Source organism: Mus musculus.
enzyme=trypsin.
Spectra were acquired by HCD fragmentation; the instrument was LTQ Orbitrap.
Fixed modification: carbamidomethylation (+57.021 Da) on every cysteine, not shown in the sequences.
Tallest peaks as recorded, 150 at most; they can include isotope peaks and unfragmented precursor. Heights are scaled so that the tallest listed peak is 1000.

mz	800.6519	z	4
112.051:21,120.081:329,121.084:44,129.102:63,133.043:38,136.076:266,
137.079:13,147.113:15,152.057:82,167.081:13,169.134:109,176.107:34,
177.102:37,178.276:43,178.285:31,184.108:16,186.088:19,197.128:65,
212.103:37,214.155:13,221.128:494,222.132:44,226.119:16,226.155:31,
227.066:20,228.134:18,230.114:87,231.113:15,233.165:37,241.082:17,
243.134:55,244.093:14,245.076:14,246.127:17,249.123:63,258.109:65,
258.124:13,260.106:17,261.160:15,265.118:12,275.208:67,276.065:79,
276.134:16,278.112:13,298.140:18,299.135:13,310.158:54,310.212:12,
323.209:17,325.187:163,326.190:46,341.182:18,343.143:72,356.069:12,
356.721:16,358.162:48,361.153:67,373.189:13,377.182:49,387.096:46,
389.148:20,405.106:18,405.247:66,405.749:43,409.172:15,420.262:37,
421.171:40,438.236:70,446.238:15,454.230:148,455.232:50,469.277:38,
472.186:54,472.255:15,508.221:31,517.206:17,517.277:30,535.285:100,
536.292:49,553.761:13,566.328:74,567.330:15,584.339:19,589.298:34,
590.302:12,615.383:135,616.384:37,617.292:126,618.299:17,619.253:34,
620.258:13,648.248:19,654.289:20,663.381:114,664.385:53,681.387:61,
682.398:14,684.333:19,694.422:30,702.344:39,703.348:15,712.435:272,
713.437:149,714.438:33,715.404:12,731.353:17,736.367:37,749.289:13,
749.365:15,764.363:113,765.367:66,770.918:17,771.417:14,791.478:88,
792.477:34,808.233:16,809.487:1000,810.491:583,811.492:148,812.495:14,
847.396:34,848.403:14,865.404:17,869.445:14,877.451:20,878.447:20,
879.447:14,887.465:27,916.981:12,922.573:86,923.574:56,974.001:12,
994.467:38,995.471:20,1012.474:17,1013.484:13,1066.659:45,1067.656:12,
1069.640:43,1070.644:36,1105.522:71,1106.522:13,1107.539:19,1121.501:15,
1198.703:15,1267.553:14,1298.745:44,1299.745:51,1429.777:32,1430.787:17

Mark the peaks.
120.081: imm(F) | 121.084: imm(F)+i | 129.102: y1-18 | 133.043: imm(C(cam)) | 136.076: imm(Y) | 137.079: imm(Y)+i | 147.113: y1 | 169.134: internal PV-28 | 197.128: internal PV | 212.103: internal TQ-18 | 221.128: a2 | 222.132: a2+i | 226.155: internal PK | 227.066: internal ED-18 | 228.134: internal VQ | 230.114: internal TQ | 231.113: b2-18 | 233.165: internal FL-28 | 243.134: internal LE | 245.076: internal ED | 249.123: b2 | 258.109: internal QE | 260.106: internal QM | 261.160: internal FL | 275.208: y2 | 276.065: internal DC | 276.134: internal QF | 323.209: internal PPK | 325.187: internal PVQ | 326.190: internal PVQ+i | 341.182: internal PKD | 343.143: internal QMT-18 | 356.721: y6^2 | 358.162: internal LED | 361.153: internal QMT | 373.189: internal IQM | 377.182: internal TQF | 387.096: internal EDC-18 | 389.148: internal DCI | 405.106: internal EDC | 405.247: y7^2 | 405.749: y7^2+i | 420.262: internal PPPK | 421.171: internal QEY | 438.236: internal PPKD | 454.230: internal PVQE | 455.232: internal PVQE+i | 469.277: internal PKDK | 472.255: internal FPVQ | 508.221: internal MTQF | 517.206: internal DCIQ | 535.285: internal PPPKD | 536.292: internal PPPKD+i | 566.328: internal PPKDK | 567.330: internal PPKDK+i | 615.383: y5 | 616.384: y5+i | 617.292: internal PVQEY | 618.299: internal PVQEY+i | 663.381: internal PPPKDK | 664.385: internal PPPKDK+i | 684.333: b6-18 | 694.422: y6-18 | 702.344: b6 | 703.348: b6+i | 712.435: y6 | 713.437: y6+i | 714.438: y6+2i | 715.404: y12^2 | 764.363: internal PVQEYF | 765.367: internal PVQEYF+i | 770.918: y13-17^2 | 771.417: y13-17^2+i | 791.478: y7-18 | 792.477: y7-18+i | 809.487: y7 | 810.491: y7+i | 811.492: y7+2i | 812.495: y7+3i | 847.396: b7-18 | 848.403: b7-18+i | 865.404: b7 | 922.573: y8 | 923.574: y8+i | 994.467: b8-18 | 995.471: b8-18+i | 1012.474: b8 | 1013.484: b8+i | 1069.640: y9 | 1070.644: y9+i | 1298.745: y11 | 1299.745: y11+i | 1429.777: y12 | 1430.787: y12+i

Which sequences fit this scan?
TFPVQEYFLEDCIQMTQFIPPPKDKK
Reliability: secure, 99%

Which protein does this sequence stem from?
ATP-dependent RNA helicase A (Dhx9, O70133), residues 569 to 594.